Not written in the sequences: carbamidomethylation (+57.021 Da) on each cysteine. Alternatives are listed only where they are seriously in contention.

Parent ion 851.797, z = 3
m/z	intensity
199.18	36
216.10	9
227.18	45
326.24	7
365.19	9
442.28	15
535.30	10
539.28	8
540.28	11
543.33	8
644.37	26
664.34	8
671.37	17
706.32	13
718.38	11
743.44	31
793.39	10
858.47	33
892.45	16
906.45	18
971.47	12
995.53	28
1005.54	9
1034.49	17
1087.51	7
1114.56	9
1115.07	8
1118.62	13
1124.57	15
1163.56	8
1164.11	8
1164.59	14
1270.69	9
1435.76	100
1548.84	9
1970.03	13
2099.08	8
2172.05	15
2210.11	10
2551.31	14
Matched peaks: 442.28 (y4), 543.33 (y5), 644.37 (y6), 743.44 (y7), 858.47 (y8), 995.53 (y9), 1124.57 (y10), 1435.76 (y13), 718.38 (y13^2), 1548.84 (y14), 1970.03 (y18), 2099.08 (y19), 1114.56 (y20^2), 1164.11 (y21^2), 227.18 (b2), 326.24 (b3), 1005.54 (b9), 1118.62 (b10), 2210.11 (y20-18), 199.18 (a2), 365.19 (LNH internal)
Peptide call: LLVEEGLNHLPTIEHDVTTPIGR
Confidence: high, 99%
Molecular formula: C113H185N31O36
Monoisotopic mass: 2552.3599 Da
Matched intensity: 66%
Bonds covered: 13 of 22
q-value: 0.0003
Neutral mass: 2552.369 Da
Order not shown by the fragments: G6-H9, P11-I13, P20-R23

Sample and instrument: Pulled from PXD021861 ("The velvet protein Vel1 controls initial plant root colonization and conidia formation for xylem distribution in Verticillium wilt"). Organism of origin: Verticillium dahliae JR2. Sample details: strain: JR2; material: mycelium; medium: potato dextrose medium; time: 72 h growth; extract: GFP-Trap affinity pull-down. enzyme=trypsin. For these measurements the instrument was Q Exactive HF. Processing: isotope clusters collapsed and converted to charge 1; other peaks left as measured.